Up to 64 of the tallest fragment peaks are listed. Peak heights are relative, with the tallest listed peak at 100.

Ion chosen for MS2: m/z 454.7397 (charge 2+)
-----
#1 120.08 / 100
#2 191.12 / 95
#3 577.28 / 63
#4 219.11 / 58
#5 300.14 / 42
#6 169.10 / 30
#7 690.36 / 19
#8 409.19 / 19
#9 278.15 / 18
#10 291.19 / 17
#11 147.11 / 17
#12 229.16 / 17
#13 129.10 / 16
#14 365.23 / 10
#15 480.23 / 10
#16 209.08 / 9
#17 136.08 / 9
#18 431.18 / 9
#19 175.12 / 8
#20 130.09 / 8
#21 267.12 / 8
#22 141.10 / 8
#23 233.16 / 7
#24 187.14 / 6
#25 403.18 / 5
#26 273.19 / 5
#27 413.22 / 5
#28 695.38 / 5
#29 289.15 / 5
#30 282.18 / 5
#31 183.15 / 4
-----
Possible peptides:
1. AFLPAMMK (almost certain)
Modifications: none
Theoretical neutral mass: 907.4660 Da
Error: -1.2 ppm
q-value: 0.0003
Precursor neutral mass: 907.465 Da
Order not fixed by the main ion series: A1-F2
Fragment annotation:
- y1, 147.11
- y2, 278.15
- y3, 409.19
- y4, 480.23
- y5, 577.28
- y5^2, 289.15
- y6, 690.36
- b2, 219.11
- y1-18, 129.10
- y1-17, 130.09
- a2, 191.12
- PA-28 internal, 141.10
- PA internal, 169.10
- LPA internal, 282.18
- PAM internal, 300.14
- LPAM internal, 413.22
- PAMM internal, 431.18
- imm(F), 120.08

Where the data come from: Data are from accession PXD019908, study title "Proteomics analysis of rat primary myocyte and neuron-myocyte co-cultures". Sample organism: Rattus norvegicus. Sample conditions: material: neonatal cardiomyocyte and sympathetic neuron co-culture cells; treatment: co-culture with sympathetic stellate neurons. Proteins were proteolysed with trypsin. Analysis was carried out on Q Exactive.